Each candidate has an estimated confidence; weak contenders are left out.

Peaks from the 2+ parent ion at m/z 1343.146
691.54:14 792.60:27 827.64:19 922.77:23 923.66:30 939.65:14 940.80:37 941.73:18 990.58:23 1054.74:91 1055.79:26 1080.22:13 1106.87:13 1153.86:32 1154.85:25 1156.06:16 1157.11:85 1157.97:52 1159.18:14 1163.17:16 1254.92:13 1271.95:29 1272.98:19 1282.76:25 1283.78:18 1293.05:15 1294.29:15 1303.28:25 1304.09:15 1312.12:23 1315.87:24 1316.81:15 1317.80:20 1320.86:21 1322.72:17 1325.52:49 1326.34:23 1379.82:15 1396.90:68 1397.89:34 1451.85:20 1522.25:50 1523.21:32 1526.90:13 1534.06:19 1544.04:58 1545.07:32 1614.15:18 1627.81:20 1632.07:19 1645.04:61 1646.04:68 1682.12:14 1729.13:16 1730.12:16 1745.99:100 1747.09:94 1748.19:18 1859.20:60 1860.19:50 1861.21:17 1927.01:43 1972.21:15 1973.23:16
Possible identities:
  DAQNTLALLTTFNEVDM[+15.9949]TNAM[+15.9949]ALR	near certain
Elemental formula: C112H185N31O41S2; Calculated monoisotopic mass: 2684.2786 Da; Intensity explained: 56%; Bond coverage: 12 of 23; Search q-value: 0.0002; Observed mass: 2684.277 Da; Order not fixed by the main ion series: D1-A7, N19-R24
Ion assignments: y6 (691.54) | y7 (792.60) | b8 (827.64) | b9-H2O (922.77) | b9-NH3 (923.66) | y8 (939.65) | b9 (940.80) | b9 isotope (941.73) | y9 (1054.74) | y9 isotope (1055.79) | y10 (1153.86) | y10 isotope (1154.85) | b12-H2O (1271.95) | b12-H2O isotope (1272.98) | y11 (1282.76) | y11 isotope (1283.78) | y12-NH3 (1379.82) | y12 (1396.90) | y12 isotope (1397.89) | y13-NH3 (1526.90) | y13 (1544.04) | y13 isotope (1545.07) | b15-H2O (1614.15) | b15 (1632.07) | y14 (1645.04) | y14 isotope (1646.04) | b16-H2O (1729.13) | y15 (1745.99) | y16 (1859.20) | y16 isotope (1860.19) | y17 (1972.21) | y17 isotope (1973.23)

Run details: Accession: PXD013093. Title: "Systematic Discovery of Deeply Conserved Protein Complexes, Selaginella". Sample origin: Selaginella moellendorffii. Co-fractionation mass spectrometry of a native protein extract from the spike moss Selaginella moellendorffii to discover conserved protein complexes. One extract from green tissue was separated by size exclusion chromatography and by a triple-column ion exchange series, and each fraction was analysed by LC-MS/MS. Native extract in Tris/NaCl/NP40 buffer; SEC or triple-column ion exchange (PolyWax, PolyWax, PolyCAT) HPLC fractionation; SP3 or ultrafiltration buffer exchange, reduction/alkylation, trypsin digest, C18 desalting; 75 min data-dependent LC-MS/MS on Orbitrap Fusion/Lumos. Sample conditions: run type: fraction series; material: green tissue; extract: native protein extract, size exclusion chromatography; fraction: SEC fraction 05. Digested with trypsin. The instrument in this experiment was Orbitrap Fusion Lumos. Low-resolution MS/MS; allow 0.5 m/z on fragment masses.